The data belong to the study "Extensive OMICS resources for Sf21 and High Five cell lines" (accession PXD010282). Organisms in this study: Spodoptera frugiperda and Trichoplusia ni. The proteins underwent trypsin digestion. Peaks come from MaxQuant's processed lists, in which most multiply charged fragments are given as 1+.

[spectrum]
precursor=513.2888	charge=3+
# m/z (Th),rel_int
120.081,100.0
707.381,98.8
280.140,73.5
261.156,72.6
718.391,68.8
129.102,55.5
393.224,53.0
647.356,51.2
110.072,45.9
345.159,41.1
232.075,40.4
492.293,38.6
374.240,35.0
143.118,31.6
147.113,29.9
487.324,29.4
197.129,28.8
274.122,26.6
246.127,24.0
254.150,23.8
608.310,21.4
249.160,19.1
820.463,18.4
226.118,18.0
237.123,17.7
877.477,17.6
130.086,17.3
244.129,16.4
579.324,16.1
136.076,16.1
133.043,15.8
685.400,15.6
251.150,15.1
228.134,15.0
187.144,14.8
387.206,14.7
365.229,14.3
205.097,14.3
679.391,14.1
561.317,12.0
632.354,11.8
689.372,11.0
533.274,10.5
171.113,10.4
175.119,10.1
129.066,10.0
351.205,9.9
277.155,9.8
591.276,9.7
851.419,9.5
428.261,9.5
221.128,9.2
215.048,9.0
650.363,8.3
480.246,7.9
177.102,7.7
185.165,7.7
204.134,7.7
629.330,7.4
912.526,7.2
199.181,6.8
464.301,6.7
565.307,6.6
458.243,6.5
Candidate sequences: {"AAHLVSAGIAC[Carbamidomethyl]LLNK": 0.99}
PTMs: carbamidomethylation on C11; Elemental formula: C67H116N20O19S; Precursor error: -0.0 ppm; Bonds covered: 12 of 14; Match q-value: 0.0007; Neutral mass: 1536.845 Da; Order not shown by the fragments: A1-H3
Fragment ions: 110.07 (immonium H); 129.07 (AG internal); 129.10 (y1-H2O); 130.09 (y1-NH3); 133.04 (immonium C(cam)); 143.12 (GI-CO internal); 147.11 (y1); 171.11 (GI internal); 228.13 (LN internal); 232.08 (AC[Carbamidomethyl] internal); 244.13 (y2-NH3); 246.13 (C[Carbamidomethyl]L-CO internal); 251.15 (HL internal); 261.16 (y2); 274.12 (C[Carbamidomethyl]L internal); 280.14 (b3); 345.16 (IAC[Carbamidomethyl] internal); 365.23 (a4); 374.24 (y3); 387.21 (C[Carbamidomethyl]LL internal); 393.22 (b4); 458.24 (IAC[Carbamidomethyl]L internal); 464.30 (a5); 487.32 (y4); 492.29 (b5); 561.32 (b6-H2O); 579.32 (b6); 632.35 (b7-H2O); 647.36 (y5); 650.36 (b7); 679.39 (a8); 689.37 (b8-H2O); 707.38 (b8); 718.39 (y6); 820.46 (b9)